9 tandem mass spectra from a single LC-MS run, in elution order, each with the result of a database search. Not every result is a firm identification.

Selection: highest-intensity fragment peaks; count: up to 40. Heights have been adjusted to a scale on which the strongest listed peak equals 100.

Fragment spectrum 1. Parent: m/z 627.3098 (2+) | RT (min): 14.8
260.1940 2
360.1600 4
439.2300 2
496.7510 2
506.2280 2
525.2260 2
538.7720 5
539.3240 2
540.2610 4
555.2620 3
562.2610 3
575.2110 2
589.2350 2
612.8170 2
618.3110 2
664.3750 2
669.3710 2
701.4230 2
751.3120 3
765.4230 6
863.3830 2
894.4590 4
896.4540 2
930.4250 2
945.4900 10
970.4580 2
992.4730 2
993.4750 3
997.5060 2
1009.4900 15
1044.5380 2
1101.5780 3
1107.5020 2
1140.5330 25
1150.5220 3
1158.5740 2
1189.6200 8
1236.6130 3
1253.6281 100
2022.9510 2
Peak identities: y2+ = 260.19, b3+ = 360.16, int ETM(+15.99)K = 506.23, y9-NH3++ = 562.26, parent-H2O++ = 618.31, y5+ = 664.38, y6-CH4SO+ = 701.42, y6+ = 765.42, y7+ = 894.46, b8-CH4SO+ = 930.43, y8-CH4SO+ = 945.49, y8-NH3+ = 992.47, y8+ = 1009.49, b9+ = 1107.50, y9+ = 1140.53
Sequence: LMDETM(+15.99)KELK - secure
Mods: oxidation on M6; Precursor error: +0.6 ppm; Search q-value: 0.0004; Measured neutral mass: 1252.605 Da; Order taken from the database: M6-E8

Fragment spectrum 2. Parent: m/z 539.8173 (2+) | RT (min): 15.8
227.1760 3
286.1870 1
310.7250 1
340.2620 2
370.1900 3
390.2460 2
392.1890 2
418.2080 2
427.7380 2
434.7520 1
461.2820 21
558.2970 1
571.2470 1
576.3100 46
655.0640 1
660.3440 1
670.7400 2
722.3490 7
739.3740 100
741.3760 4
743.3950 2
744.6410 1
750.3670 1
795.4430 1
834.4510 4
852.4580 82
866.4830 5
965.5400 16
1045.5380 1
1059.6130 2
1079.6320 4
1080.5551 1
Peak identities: b2+ = 227.18, b3+ = 340.26, int LIY = 390.25, int LIYA = 461.28, y6-H2O+ = 558.30, y6+ = 576.31, y7-NH3+ = 722.35, y7+ = 739.37, y8-H2O+ = 834.45, y8+ = 852.46, y9+ = 965.54
Sequence: LLIYAASSLQ - uncertain
Measured neutral mass: 1077.620 Da

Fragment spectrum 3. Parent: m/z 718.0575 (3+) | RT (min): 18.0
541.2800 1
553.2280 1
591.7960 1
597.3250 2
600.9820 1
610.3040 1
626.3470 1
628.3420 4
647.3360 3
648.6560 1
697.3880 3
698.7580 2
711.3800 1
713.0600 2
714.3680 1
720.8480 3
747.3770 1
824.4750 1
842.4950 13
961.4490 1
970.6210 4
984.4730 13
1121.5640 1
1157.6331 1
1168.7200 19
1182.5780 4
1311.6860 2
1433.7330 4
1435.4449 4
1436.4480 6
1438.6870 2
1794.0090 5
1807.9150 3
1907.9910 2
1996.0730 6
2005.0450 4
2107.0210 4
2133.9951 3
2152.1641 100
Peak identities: b11++ = 591.80, int PDATLV = 597.33, b5+ = 628.34, y8+ = 842.50, b9+ = 984.47, b11+ = 1182.58, y17+ = 1794.01, b17+ = 1807.92, y19+ = 1996.07, parent+ = 2152.16
Sequence: (+57.02)-VSDIRPGSDPTKPDATLVVK - outside chance
Measured neutral mass: 2151.151 Da

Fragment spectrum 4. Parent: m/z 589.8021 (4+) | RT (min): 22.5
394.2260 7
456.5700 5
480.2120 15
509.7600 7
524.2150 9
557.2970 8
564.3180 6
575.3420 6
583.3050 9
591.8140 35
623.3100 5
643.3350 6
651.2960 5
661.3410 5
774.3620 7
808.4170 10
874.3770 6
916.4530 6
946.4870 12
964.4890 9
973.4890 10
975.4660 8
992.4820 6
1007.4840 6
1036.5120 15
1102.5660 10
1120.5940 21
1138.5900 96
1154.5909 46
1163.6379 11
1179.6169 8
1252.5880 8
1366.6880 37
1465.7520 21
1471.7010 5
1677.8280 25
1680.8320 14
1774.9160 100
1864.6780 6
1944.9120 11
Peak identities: int P(+15.99)GPPD = 480.21, b6-H2O+ = 564.32, y4+ = 575.34, b13-H2O++ = 661.34, y16++ = 916.45, y7+ = 946.49, b10-NH3+ = 973.49, y9+ = 1154.59, y10-NH3+ = 1252.59, y11+ = 1366.69, y12+ = 1465.75, y14+ = 1677.83, y17+ = 1944.91
Sequence: QLGLP(+15.99)GPPDVPDHAAYHPFRR - outside chance
Measured neutral mass: 2355.179 Da

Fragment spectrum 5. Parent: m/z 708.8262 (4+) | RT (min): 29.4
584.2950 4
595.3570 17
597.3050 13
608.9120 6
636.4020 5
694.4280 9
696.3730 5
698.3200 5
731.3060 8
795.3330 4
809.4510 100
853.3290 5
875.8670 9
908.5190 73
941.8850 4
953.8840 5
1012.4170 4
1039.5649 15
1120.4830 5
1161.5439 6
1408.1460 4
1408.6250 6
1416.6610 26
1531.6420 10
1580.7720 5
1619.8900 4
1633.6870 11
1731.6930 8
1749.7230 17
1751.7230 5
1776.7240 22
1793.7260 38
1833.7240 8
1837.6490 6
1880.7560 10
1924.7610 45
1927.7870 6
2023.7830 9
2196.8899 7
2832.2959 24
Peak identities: b5+ = 595.36, y5+ = 636.40, b6+ = 694.43, y11++ = 731.31, b7+ = 809.45, b8+ = 908.52, y15-H2O++ = 953.88, y16++ = 1012.42, b9+ = 1039.56, y13+ = 1633.69, y14-NH3+ = 1776.72, y14+ = 1793.73, y15+ = 1924.76, b18+ = 2196.89, parent+ = 2832.30
Sequence: LVRPEVDVMC(+57.02)TAFH(+15.99)DNEETFLKK, carrying a calcium ion in place of two protons (+37.947 Da) at an undetermined site - outside chance
Measured neutral mass: 2831.276 Da

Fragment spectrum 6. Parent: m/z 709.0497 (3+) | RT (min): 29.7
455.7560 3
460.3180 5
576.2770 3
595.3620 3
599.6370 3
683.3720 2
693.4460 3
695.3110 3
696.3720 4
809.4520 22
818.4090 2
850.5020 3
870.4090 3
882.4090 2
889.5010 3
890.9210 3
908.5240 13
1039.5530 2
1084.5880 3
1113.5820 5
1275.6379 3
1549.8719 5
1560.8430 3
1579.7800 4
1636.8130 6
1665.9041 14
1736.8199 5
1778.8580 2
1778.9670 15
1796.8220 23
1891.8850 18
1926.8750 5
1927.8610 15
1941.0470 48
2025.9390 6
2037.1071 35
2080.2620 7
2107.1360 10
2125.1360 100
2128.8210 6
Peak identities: y4+ = 460.32, y7+ = 850.50, y14++ = 889.50, b10+ = 1275.64, y12+ = 1549.87, y15+ = 1941.05, parent+ = 2125.14
Sequence: SPYIDKITH(+57.02)YNYLILSK - outside chance or SPYIDK(+57.02)ITHYNYLILSK - outside chance
The peaks do not settle the modification site.
Measured neutral mass: 2124.127 Da

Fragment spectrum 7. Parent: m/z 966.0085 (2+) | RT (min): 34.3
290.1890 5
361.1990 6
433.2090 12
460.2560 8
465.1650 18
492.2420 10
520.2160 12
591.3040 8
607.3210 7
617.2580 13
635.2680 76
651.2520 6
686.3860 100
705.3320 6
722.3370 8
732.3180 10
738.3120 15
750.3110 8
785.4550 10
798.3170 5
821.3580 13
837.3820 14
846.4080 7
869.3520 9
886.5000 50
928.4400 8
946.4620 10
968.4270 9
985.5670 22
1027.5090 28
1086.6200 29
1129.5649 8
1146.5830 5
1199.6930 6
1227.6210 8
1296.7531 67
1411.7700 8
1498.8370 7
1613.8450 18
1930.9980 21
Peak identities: a2+ = 290.19, b3+ = 433.21, int FDSD = 465.17, b5-H2O+ = 617.26, b5+ = 635.27, y6+ = 686.39, b6+ = 732.32, y7+ = 785.46, y8+ = 886.50, b8-H2O+ = 928.44, b8+ = 946.46, y9+ = 985.57, b9-H2O+ = 1027.51, y10+ = 1086.62, b10+ = 1146.58, y11+ = 1199.69, b11-H2O+ = 1227.62, y12+ = 1296.75, y13+ = 1411.77, y14+ = 1498.84, y15+ = 1613.85
Sequence: (+57.02)-LFDSDPITVTVPVEVSR - favoured
Measured neutral mass: 1930.002 Da

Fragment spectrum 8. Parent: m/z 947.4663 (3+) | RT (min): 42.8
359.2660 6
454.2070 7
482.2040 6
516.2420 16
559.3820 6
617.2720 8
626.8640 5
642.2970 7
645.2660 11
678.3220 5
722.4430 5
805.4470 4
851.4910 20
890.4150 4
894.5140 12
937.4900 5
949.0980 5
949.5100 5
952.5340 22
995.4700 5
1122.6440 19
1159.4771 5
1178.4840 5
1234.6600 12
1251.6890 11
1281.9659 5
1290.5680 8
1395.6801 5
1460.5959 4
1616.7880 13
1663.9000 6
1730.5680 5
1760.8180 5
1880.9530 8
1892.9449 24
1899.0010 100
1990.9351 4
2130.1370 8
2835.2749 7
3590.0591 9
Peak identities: y3+ = 359.27, a5+ = 454.21, b5+ = 482.20, y5+ = 559.38, a6+ = 617.27, b6+ = 645.27, y6+ = 722.44, y7+ = 851.49, y8+ = 952.53, y10+ = 1122.64, b11-H2O+ = 1159.48, y11-NH3+ = 1234.66, y11+ = 1251.69, b12+ = 1290.57, y15+ = 1663.90
Sequence: YGGGFYSTQDTIN(+0.98)AIEGLTEYSLLVK - probable
Mods: deamidation on N13; Precursor error: -1.2 ppm; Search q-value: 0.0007; Measured neutral mass: 2839.377 Da; Order taken from the database: Y1-F5, S7-T11, N13-I15, G17-L18, S22-L23, L24-K26

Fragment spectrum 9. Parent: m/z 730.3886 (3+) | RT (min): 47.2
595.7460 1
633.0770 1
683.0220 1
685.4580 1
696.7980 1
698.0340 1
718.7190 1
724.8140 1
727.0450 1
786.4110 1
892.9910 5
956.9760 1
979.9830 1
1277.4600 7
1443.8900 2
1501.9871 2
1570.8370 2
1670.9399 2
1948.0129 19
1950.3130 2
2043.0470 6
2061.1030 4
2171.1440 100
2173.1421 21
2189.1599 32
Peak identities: y6+ = 685.46, y14++ = 786.41, y16++ = 892.99, y17+ = 1948.01, b18+ = 2043.05, y18+ = 2061.10, parent+ = 2189.16
Sequence: QLYNVEATSYALLALLQLK plus a calcium ion in place of two protons (+37.947 Da), site not determined - uncertain
Measured neutral mass: 2188.144 Da

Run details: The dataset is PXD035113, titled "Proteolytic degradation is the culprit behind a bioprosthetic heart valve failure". In terms of species, the sample is from Homo sapiens. Digested with trypsin. What were the spectra measured on? maXis.